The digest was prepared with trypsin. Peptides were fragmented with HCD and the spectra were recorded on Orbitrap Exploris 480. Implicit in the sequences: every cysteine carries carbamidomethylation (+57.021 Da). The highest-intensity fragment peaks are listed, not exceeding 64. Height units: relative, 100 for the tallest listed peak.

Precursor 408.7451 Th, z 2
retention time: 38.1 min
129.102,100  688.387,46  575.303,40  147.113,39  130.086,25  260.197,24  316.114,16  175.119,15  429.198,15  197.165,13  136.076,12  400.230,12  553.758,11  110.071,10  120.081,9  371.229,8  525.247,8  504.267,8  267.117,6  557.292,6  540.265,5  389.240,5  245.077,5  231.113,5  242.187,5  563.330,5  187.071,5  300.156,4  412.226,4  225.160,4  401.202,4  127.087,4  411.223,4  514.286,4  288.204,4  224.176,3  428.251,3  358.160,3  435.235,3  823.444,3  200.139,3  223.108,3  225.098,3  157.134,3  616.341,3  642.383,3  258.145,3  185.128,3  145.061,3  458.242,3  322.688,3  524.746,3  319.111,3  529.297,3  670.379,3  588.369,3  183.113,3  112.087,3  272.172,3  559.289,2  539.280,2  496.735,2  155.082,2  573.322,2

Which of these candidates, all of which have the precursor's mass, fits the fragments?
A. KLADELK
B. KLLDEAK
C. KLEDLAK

A (KLADELK). Counting the matched b and y ions gives 10 for A, 5 for B and 6 for C.

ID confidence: secure
Peak assignments:
y1-18	129.10
y1-17	130.09
y1	147.11
internal-LA-28	157.13
internal-LA	185.13
internal-AD	187.07
b2-18	224.18
b2-17	225.16
b2	242.19
internal-DE	245.08
y2	260.20
internal-LAD	300.16
internal-ADE	316.11
internal-DEL	358.16
y3-18	371.23
y3	389.24
precursor-17^2+	400.23
b4-17	411.22
b4	428.25
internal-LADE	429.20
y4	504.27
a5	529.30
b5-18	539.28
b5-17	540.27
b5	557.29
y5	575.30
a6	642.38
b6	670.38
y6	688.39